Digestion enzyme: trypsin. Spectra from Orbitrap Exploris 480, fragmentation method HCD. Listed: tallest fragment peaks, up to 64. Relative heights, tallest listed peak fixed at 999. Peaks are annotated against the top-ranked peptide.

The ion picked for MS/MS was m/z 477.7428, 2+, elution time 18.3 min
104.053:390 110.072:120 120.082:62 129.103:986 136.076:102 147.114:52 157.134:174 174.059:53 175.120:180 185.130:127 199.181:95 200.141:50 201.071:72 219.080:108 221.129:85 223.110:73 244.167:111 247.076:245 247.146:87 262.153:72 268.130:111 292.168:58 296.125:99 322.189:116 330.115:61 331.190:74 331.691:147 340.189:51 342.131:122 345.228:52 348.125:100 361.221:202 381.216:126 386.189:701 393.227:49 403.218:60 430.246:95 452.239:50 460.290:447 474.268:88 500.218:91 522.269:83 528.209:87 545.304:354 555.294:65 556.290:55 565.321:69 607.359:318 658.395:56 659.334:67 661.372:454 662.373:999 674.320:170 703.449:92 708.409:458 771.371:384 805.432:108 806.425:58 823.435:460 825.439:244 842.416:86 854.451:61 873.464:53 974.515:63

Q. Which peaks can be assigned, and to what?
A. 823.435 y7, 708.409 y6, 460.290 y4, 104.053 imm M, 607.359 y5, 247.076 b2, 361.221 y3, 175.120 y1, 805.432 y7-H2O, 219.080 a2, 348.125 b3, 262.153 y2, 120.082 imm F, 330.115 b3-H2O, 403.218 y7-H2O^2+

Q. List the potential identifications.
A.
1) MDTFVVSR 99%
Looks chimeric with: LLQVVDKHTTIHEAFR, charge 4, m/z 477.52; its peaks: 322.189 y2, 393.227 y3, 522.269 y4, 659.334 y5, 873.464 y7, 974.515 y8